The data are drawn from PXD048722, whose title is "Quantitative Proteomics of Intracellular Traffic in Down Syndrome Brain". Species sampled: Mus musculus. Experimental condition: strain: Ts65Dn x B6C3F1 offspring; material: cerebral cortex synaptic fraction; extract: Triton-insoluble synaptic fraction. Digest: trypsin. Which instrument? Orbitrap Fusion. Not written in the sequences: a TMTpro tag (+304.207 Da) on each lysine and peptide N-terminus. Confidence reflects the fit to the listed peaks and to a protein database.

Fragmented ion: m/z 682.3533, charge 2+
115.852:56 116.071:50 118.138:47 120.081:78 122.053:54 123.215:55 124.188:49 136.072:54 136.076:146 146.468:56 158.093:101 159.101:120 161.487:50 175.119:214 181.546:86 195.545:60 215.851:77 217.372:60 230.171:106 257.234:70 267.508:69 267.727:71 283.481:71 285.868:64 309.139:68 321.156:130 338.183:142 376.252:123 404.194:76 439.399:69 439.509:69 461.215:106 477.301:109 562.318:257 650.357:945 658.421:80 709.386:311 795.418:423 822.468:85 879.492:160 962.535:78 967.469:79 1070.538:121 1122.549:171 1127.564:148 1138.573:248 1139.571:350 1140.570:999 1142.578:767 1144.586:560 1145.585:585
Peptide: AEGFLGM[Oxidation]YR
Assignment confidence: high
Monoisotopic mass: 1362.6927 Da
Intensity explained: 36%
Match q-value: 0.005
From protein: Mitochondrial glutamate carrier 2 (Slc25a18, Q9DB41)
Protein positions: 63-71
Taxon: Mus musculus
Precursor neutral mass: 1362.692 Da
Stretches of unproven order: E2-G3
Peak annotations: imm. F at 120.081 | imm. Y at 136.076 | y1-NH3+ at 158.093 | y1+ at 175.119 | y2-NH3+ at 321.156 | y2+ at 338.183 | b1+ at 376.252 | a2+ at 477.301 | b3+ at 562.318 | precursor-CH4SO++ at 650.357 | b4+ at 709.386 | y7-CH4SO+ at 795.418 | b5+ at 822.468 | b6+ at 879.492 | b7-CH4SO+ at 962.535